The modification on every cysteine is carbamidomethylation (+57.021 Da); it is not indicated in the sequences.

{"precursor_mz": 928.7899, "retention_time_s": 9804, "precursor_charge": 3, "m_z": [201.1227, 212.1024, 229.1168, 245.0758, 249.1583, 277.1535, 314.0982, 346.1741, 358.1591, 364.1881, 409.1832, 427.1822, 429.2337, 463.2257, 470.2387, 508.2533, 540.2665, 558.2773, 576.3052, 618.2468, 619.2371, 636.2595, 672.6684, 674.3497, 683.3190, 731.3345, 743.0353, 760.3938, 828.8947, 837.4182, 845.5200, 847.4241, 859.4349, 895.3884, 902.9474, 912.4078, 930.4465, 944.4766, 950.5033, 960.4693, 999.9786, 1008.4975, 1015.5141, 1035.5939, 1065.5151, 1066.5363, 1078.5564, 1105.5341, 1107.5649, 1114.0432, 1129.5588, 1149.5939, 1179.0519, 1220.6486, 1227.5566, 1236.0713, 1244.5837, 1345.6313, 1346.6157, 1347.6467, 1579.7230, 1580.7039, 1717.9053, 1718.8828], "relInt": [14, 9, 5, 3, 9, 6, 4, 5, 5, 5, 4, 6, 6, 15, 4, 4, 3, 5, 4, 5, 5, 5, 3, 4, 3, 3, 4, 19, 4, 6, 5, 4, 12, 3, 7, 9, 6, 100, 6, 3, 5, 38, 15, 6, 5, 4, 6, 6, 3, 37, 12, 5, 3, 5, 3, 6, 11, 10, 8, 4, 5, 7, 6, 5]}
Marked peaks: 674.3497 -> y5, 837.4182 -> y6, 950.5033 -> y7, 1078.5564 -> y8, 1149.5939 -> y9, 1220.6486 -> y10, 859.4349 -> y15(2+), 902.9474 -> y16(2+), 1008.4975 -> y18(2+), 1065.5151 -> y19(2+), 1114.0432 -> y20(2+), 1236.0713 -> y22(2+), 201.1227 -> b2, 429.2337 -> b4, 558.2773 -> b5, 999.9786 -> y18-NH3(2+), 1105.5341 -> y20-NH3(2+), 1227.5566 -> y22-NH3(2+), 540.2665 -> b5-H2O, 358.1591 -> LDE internal
Candidate sequences:
#1 SLLDEPNPNSPANSQAAQLYQENKR [firm, 99%]
Molecular formula: C117H186N36O43 | Precursor mass error: +0.2 ppm | Matched intensity: 34% | Backbone bonds with an ion: 14 of 24 | Observed mass: 2783.348 Da
Probable co-eluting peptide: IYSFTDNAPSPSIGGSSR, 2+, precursor 928.44. Ions: 277.1535 -> b2, 364.1881 -> b3, 463.2257 -> y5, 576.3052 -> y6, 760.3938 -> y8, 847.4241 -> y9, 912.4078 -> b8, 944.4766 -> y10, 1015.5141 -> y11, 1129.5588 -> y12, 1244.5837 -> y13, 1345.6313 -> y14, 1579.7230 -> y16

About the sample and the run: The sample comes from Homo sapiens. Sample conditions: strain: K562; treatment: none (nuclear proteome); extract: nuclear extract, FASP digest; method: label-free, SAX fractionation; fraction: SAX pH 11. These are HCD spectra.